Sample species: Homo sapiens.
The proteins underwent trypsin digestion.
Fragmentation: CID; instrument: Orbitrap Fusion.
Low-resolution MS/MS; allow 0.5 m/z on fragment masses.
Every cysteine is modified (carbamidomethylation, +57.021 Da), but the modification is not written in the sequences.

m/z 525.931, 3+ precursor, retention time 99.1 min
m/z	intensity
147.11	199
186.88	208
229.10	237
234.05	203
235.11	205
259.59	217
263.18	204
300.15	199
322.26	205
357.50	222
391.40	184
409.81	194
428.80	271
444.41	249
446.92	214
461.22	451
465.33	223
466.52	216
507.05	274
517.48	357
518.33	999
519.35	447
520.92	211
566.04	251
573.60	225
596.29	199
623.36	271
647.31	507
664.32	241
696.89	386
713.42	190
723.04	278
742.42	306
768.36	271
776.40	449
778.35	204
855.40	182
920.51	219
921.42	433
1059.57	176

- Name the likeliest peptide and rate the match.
  IWDLQGSEEPVFR
Confidence: very high, 99%
Next best: -

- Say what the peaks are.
  y2+ = 322.26; y4+ = 518.33; y5+ = 647.31; y6+ = 776.40; y8+ = 920.51; y8++ = 461.22; b2+ = 300.15; b6+ = 713.42; b6++ = 357.50; b8++ = 465.33; y12-H2O++ = 723.04; b9-H2O++ = 520.92; y4+ 13C = 519.35

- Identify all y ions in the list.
  y2, y4, y5, y6 and y8.

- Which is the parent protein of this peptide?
  WD repeat-containing protein 74 (WDR74, Q6RFH5), residues 157 to 169.

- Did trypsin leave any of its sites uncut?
  Missed cleavages: none.